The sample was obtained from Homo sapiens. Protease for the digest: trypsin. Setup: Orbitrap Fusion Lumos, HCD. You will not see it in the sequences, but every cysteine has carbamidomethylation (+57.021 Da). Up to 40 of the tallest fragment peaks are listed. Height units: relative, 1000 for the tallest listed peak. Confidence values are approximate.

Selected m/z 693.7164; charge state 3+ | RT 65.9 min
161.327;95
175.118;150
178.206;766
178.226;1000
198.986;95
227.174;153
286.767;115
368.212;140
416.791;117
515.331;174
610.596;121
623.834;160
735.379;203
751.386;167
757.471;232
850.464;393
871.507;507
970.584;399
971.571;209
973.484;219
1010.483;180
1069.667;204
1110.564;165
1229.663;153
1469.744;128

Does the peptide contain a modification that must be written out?
Affirmative: a diglycine remnant of ubiquitin on K13.

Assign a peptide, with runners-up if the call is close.
ALVHLGCVCVVNK(gg)QLVR [99%]

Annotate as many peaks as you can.
871.507 y6, 970.584 y7, 850.464 b8, 757.471 y5, 1069.667 y8, 1010.483 b9, 515.331 y4, 751.386 b7, 1229.663 y9, 175.118 y1

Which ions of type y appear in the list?
y1, y4, y5, y6, y7, y8 and y9.